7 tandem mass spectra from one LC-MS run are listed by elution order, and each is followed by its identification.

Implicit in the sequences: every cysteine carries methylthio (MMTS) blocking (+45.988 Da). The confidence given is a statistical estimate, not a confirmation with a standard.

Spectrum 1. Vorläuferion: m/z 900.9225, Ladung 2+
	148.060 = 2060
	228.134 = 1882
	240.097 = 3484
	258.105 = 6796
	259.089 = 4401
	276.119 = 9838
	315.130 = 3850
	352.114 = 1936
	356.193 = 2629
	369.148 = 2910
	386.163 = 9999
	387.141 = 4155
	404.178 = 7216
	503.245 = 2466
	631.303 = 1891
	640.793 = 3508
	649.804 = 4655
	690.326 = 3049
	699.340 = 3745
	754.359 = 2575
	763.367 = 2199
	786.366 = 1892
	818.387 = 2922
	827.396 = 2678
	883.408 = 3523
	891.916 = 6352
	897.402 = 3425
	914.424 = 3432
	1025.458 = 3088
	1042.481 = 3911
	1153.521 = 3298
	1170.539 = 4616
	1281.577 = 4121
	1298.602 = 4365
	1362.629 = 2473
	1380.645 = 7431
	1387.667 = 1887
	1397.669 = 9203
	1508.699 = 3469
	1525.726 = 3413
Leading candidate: EQERREAELQQQQE
ID confidence: fairly high
Other possibilities: nothing close
Modified residues: none
Residues whose order the peaks leave open: E1-Q2, E3-Q11
Marked peaks:
	148.060 = 2060 y1
	228.134 = 1882 ?
	240.097 = 3484 b2-H2O
	258.105 = 6796 b2
	259.089 = 4401 y2-NH3
	276.119 = 9838 y2
	315.130 = 3850 ?
	352.114 = 1936 ?
	356.193 = 2629 ?
	369.148 = 2910 ?
	386.163 = 9999 y3-H2O
	387.141 = 4155 ?
	404.178 = 7216 y3
	503.245 = 2466 ?
	631.303 = 1891 ?
	640.793 = 3508 ?
	649.804 = 4655 ?
	690.326 = 3049 ?
	699.340 = 3745 ?
	754.359 = 2575 b12-H2O++
	763.367 = 2199 b12++
	786.366 = 1892 ?
	818.387 = 2922 b13-H2O++
	827.396 = 2678 b13++
	883.408 = 3523 ?
	891.916 = 6352 precursor-H2O++
	897.402 = 3425 ?
	914.424 = 3432 ?
	1025.458 = 3088 ?
	1042.481 = 3911 ?
	1153.521 = 3298 ?
	1170.539 = 4616 ?
	1281.577 = 4121 ?
	1298.602 = 4365 ?
	1362.629 = 2473 ?
	1380.645 = 7431 b11-NH3
	1387.667 = 1887 ?
	1397.669 = 9203 b11
	1508.699 = 3469 b12-NH3
	1525.726 = 3413 b12

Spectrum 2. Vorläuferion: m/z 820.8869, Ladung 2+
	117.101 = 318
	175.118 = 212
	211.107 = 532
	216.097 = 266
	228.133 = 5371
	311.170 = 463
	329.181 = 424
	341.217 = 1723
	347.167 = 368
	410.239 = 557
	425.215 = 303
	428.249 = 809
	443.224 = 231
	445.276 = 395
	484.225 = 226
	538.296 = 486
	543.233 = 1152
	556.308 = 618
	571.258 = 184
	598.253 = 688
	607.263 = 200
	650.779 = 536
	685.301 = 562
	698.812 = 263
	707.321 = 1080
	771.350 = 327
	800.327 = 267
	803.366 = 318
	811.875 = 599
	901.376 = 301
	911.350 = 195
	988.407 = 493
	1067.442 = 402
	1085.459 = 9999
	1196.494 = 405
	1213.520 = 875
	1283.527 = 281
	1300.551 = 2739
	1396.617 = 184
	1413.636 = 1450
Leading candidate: VQISQPSTDNSHGDR
ID confidence: high
Other possibilities: nothing close
Modified residues: none
Residues whose order the peaks leave open: G13-D14
Marked peaks:
	117.101 = 318 ?
	175.118 = 212 y1
	211.107 = 532 b2-NH3
	216.097 = 266 SQ internal
	228.133 = 5371 b2
	311.170 = 463 QIS-H2O internal
	329.181 = 424 QIS internal
	341.217 = 1723 b3
	347.167 = 368 y3
	410.239 = 557 b4-H2O
	425.215 = 303 ?
	428.249 = 809 b4
	443.224 = 231 ?
	445.276 = 395 ?
	484.225 = 226 y4
	538.296 = 486 b5-H2O
	543.233 = 1152 y10++
	556.308 = 618 b5
	571.258 = 184 y5
	598.253 = 688 y11-H2O++
	607.263 = 200 y11++
	650.779 = 536 y12++
	685.301 = 562 y6
	698.812 = 263 y13-NH3++
	707.321 = 1080 y13++
	771.350 = 327 y14++
	800.327 = 267 y7
	803.366 = 318 ?
	811.875 = 599 precursor-H2O++
	901.376 = 301 y8
	911.350 = 195 ?
	988.407 = 493 y9
	1067.442 = 402 y10-H2O
	1085.459 = 9999 y10
	1196.494 = 405 y11-NH3
	1213.520 = 875 y11
	1283.527 = 281 y12-NH3
	1300.551 = 2739 y12
	1396.617 = 184 y13-NH3
	1413.636 = 1450 y13

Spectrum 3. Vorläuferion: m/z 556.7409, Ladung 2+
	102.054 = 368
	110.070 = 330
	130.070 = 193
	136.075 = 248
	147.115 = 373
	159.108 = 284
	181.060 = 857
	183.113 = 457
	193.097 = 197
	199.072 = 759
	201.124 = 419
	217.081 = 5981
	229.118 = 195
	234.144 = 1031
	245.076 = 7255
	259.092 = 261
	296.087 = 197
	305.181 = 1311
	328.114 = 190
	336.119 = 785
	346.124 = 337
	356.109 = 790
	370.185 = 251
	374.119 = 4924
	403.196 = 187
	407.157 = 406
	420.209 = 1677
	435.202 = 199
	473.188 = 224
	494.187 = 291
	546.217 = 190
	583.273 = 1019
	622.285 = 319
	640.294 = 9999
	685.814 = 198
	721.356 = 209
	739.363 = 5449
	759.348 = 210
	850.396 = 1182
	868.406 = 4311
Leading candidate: DEEVGYDASK
ID confidence: high
Other possibilities: nothing close
Modified residues: none
Residues whose order the peaks leave open: D1-E2
Marked peaks:
	102.054 = 368 E immonium
	110.070 = 330 ?
	130.070 = 193 ?
	136.075 = 248 Y immonium
	147.115 = 373 y1
	159.108 = 284 ?
	181.060 = 857 ?
	183.113 = 457 ?
	193.097 = 197 ?
	199.072 = 759 ?
	201.124 = 419 EV-CO internal
	217.081 = 5981 a2
	229.118 = 195 EV internal
	234.144 = 1031 y2
	245.076 = 7255 b2
	259.092 = 261 EE internal
	296.087 = 197 ?
	305.181 = 1311 y3
	328.114 = 190 ?
	336.119 = 785 GYD internal
	346.124 = 337 a3
	356.109 = 790 b3-H2O
	370.185 = 251 y7++
	374.119 = 4924 b3
	403.196 = 187 ?
	407.157 = 406 GYDA internal
	420.209 = 1677 y4
	435.202 = 199 ?
	473.188 = 224 b4
	494.187 = 291 ?
	546.217 = 190 ?
	583.273 = 1019 y5
	622.285 = 319 y6-H2O
	640.294 = 9999 y6
	685.814 = 198 ?
	721.356 = 209 y7-H2O
	739.363 = 5449 y7
	759.348 = 210 ?
	850.396 = 1182 y8-H2O
	868.406 = 4311 y8

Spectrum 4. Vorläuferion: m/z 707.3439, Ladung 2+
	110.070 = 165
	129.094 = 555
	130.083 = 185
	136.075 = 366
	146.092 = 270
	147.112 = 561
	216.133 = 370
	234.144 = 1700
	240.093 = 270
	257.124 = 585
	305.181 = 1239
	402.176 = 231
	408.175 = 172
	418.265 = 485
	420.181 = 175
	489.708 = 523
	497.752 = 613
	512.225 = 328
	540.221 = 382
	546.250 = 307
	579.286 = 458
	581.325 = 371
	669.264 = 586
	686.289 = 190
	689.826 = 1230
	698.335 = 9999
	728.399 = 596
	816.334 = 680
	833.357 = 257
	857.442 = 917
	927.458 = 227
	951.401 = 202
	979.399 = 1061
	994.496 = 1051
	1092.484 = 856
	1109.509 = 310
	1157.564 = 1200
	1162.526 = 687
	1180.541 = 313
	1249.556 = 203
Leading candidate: QQYHEFYLASK
ID confidence: high
Other possibilities: nothing close
Modified residues: none
Residues whose order the peaks leave open: none
Marked peaks:
	110.070 = 165 H immonium
	129.094 = 555 ?
	130.083 = 185 ?
	136.075 = 366 Y immonium
	146.092 = 270 ?
	147.112 = 561 y1
	216.133 = 370 y2-H2O
	234.144 = 1700 y2
	240.093 = 270 ?
	257.124 = 585 b2
	305.181 = 1239 y3
	402.176 = 231 b3-H2O
	408.175 = 172 b6-H2O++
	418.265 = 485 y4
	420.181 = 175 ?
	489.708 = 523 b7-H2O++
	497.752 = 613 y8++
	512.225 = 328 ?
	540.221 = 382 b4-NH3
	546.250 = 307 b8-H2O++
	579.286 = 458 y9++
	581.325 = 371 y5
	669.264 = 586 b5-NH3
	686.289 = 190 b5
	689.826 = 1230 ?
	698.335 = 9999 precursor-H2O++
	728.399 = 596 y6
	816.334 = 680 b6-NH3
	833.357 = 257 b6
	857.442 = 917 y7
	927.458 = 227 ?
	951.401 = 202 ?
	979.399 = 1061 b7-NH3
	994.496 = 1051 y8
	1092.484 = 856 b8-NH3
	1109.509 = 310 b8
	1157.564 = 1200 y9
	1162.526 = 687 b9-H2O
	1180.541 = 313 b9
	1249.556 = 203 b10-H2O

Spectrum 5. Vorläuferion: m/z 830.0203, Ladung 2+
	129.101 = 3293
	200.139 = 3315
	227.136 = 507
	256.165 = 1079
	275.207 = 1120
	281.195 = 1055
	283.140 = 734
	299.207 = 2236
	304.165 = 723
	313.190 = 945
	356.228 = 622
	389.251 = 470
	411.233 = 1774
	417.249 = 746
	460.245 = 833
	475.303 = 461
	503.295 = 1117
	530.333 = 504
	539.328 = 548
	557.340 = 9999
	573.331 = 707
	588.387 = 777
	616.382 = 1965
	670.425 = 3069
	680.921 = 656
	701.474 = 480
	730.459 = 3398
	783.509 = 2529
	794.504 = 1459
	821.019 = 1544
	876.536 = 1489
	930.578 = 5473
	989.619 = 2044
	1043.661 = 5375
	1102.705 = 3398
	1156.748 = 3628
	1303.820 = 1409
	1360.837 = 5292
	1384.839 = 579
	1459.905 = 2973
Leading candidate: AKVGFLLFLLPGQKK
ID confidence: high
Other possibilities: nothing close
Modified residues: none
Residues whose order the peaks leave open: P11-Q13
Marked peaks:
	129.101 = 3293 y1-H2O
	200.139 = 3315 b2
	227.136 = 507 ?
	256.165 = 1079 ?
	275.207 = 1120 y2
	281.195 = 1055 b3-H2O
	283.140 = 734 PGQ internal
	299.207 = 2236 b3
	304.165 = 723 VGF internal
	313.190 = 945 ?
	356.228 = 622 b4
	389.251 = 470 ?
	411.233 = 1774 PGQK internal
	417.249 = 746 VGFL internal
	460.245 = 833 ?
	475.303 = 461 a5
	503.295 = 1117 b5
	530.333 = 504 ?
	539.328 = 548 ?
	557.340 = 9999 y5
	573.331 = 707 ?
	588.387 = 777 a6
	616.382 = 1965 b6
	670.425 = 3069 y6
	680.921 = 656 y12++
	701.474 = 480 ?
	730.459 = 3398 y13++
	783.509 = 2529 y7
	794.504 = 1459 y14++
	821.019 = 1544 precursor-H2O++
	876.536 = 1489 b8
	930.578 = 5473 y8
	989.619 = 2044 b9
	1043.661 = 5375 y9
	1102.705 = 3398 b10
	1156.748 = 3628 y10
	1303.820 = 1409 y11
	1360.837 = 5292 y12
	1384.839 = 579 b13
	1459.905 = 2973 y13

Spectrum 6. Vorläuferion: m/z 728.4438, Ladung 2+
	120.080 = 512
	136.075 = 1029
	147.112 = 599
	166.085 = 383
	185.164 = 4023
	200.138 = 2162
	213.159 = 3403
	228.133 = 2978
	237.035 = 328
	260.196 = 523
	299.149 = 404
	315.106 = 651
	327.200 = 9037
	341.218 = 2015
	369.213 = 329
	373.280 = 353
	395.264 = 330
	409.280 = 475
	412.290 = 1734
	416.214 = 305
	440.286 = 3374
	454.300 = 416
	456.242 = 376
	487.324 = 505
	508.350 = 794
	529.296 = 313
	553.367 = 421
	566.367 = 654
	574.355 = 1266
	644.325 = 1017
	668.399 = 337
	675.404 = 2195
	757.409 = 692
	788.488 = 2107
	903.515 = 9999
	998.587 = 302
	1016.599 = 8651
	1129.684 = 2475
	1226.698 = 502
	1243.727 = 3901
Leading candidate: VLNLIDLTSNLIK
ID confidence: high
Other possibilities: nothing close
Modified residues: none
Residues whose order the peaks leave open: V1-L2
Marked peaks:
	120.080 = 512 ?
	136.075 = 1029 ?
	147.112 = 599 y1
	166.085 = 383 ?
	185.164 = 4023 a2
	200.138 = 2162 LN-CO internal
	213.159 = 3403 b2
	228.133 = 2978 LN internal
	237.035 = 328 ?
	260.196 = 523 y2
	299.149 = 404 ?
	315.106 = 651 ?
	327.200 = 9037 b3
	341.218 = 2015 LNL internal
	369.213 = 329 ?
	373.280 = 353 y3
	395.264 = 330 ?
	409.280 = 475 ?
	412.290 = 1734 a4
	416.214 = 305 LTSN internal
	440.286 = 3374 b4
	454.300 = 416 LNLI internal
	456.242 = 376 NLID internal
	487.324 = 505 y4
	508.350 = 794 ?
	529.296 = 313 ?
	553.367 = 421 b5
	566.367 = 654 ?
	574.355 = 1266 y5
	644.325 = 1017 ?
	668.399 = 337 b6
	675.404 = 2195 y6
	757.409 = 692 ?
	788.488 = 2107 y7
	903.515 = 9999 y8
	998.587 = 302 y9-H2O
	1016.599 = 8651 y9
	1129.684 = 2475 y10
	1226.698 = 502 y11-NH3
	1243.727 = 3901 y11

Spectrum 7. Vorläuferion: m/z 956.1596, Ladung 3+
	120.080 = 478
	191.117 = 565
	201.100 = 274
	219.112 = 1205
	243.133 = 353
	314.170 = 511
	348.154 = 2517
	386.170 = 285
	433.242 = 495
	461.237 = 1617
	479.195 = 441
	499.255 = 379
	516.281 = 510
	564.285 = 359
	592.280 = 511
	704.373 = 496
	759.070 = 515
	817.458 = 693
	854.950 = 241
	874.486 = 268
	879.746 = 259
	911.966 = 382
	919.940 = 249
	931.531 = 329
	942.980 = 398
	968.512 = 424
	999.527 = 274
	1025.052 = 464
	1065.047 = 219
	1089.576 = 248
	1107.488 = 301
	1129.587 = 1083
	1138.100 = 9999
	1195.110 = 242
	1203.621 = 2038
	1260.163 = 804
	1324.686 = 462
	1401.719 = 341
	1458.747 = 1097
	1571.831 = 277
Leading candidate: FAELMPEILNHIGPNQMGLLQELMK
ID confidence: high
Other possibilities: nothing close
Modified residues: none
Residues whose order the peaks leave open: F1-A2, P14-M17, G18-K25
Marked peaks:
	120.080 = 478 F immonium
	191.117 = 565 a2
	201.100 = 274 b2-H2O
	219.112 = 1205 b2
	243.133 = 353 EL internal
	314.170 = 511 AEL internal
	348.154 = 2517 b3
	386.170 = 285 ?
	433.242 = 495 a4
	461.237 = 1617 b4
	479.195 = 441 ?
	499.255 = 379 ?
	516.281 = 510 ?
	564.285 = 359 a5
	592.280 = 511 b5
	704.373 = 496 PEILNH internal
	759.070 = 515 ?
	817.458 = 693 ?
	854.950 = 241 y15++
	874.486 = 268 ?
	879.746 = 259 ?
	911.966 = 382 y16++
	919.940 = 249 ?
	931.531 = 329 y8
	942.980 = 398 ?
	968.512 = 424 y17++
	999.527 = 274 ?
	1025.052 = 464 y18++
	1065.047 = 219 ?
	1089.576 = 248 y19++
	1107.488 = 301 ?
	1129.587 = 1083 y20-NH3++
	1138.100 = 9999 y20++
	1195.110 = 242 y21-NH3++
	1203.621 = 2038 y21++
	1260.163 = 804 y22++
	1324.686 = 462 y23++
	1401.719 = 341 y12
	1458.747 = 1097 y13
	1571.831 = 277 y14

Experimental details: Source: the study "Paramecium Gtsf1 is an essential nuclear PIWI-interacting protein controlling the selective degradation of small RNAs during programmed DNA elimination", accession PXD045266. The sample was sourced from Paramecium triaurelia. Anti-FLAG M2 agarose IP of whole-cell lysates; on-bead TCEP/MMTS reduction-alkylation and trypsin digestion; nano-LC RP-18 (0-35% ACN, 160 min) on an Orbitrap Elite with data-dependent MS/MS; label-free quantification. Sample details: strain: 51; material: whole cells; time: about 1.5 h before onset of autogamy; extract: anti-FLAG immunoprecipitation. The proteins had been digested by trypsin. The instrument was LTQ Orbitrap Elite.